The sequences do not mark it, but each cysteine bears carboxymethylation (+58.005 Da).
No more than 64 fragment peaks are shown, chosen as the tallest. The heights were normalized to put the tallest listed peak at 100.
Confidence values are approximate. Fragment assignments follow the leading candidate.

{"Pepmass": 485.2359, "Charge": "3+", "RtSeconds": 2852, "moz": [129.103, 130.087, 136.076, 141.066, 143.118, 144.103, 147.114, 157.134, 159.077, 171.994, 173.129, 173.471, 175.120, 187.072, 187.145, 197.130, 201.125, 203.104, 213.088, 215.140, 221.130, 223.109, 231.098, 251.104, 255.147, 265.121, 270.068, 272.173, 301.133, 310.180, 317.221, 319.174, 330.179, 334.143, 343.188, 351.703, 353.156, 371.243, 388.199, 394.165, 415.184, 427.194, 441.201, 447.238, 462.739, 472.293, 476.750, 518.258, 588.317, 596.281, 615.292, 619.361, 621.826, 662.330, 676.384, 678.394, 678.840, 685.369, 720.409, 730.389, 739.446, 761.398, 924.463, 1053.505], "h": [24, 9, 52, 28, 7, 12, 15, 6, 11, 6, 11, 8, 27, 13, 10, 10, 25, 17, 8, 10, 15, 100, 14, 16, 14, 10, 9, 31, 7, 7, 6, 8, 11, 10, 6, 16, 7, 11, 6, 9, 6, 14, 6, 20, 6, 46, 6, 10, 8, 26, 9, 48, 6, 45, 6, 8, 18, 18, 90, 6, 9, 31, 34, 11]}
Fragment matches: 147.114 [y1], 310.180 [y2], 447.238 [y3], 662.330 [y5], 761.398 [y6], 924.463 [y7], 462.739 [y7++], 1053.505 [y8], 187.072 [b2], 129.103 [y1-H2O], 130.087 [y1-NH3], 159.077 [a2], 353.156 [internal SQH], 394.165 [internal TEY], 136.076 [Y immonium]
Best hit: ADLTEYVSQHYK
Est. probability: 99%
Calculated monoisotopic mass: 1452.6885 Da | Matched intensity: 26% | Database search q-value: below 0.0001 | Source protein: Cytochrome b-c1 complex subunit 1, mitochondrial (UQCRC1, A0A4X1T0P2) | Measured neutral mass: 1452.686 Da

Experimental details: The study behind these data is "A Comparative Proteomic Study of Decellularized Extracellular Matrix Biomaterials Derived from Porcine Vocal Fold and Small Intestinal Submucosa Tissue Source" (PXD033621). Taxonomy: Sus scrofa. Vocal fold dECM made by NaCl lysis, nuclease and isopropanol washes, then cryomilling. Lysates run as a single stacking gel band, reduced with DTT, alkylated with iodoacetic acid, trypsin digested. Nano-LC C18 3 h gradient, Orbitrap Fusion, HCD top speed. The sample: material: vocal fold; treatment: decellularized. The sample was digested using trypsin. Instrument for these spectra: Orbitrap Fusion.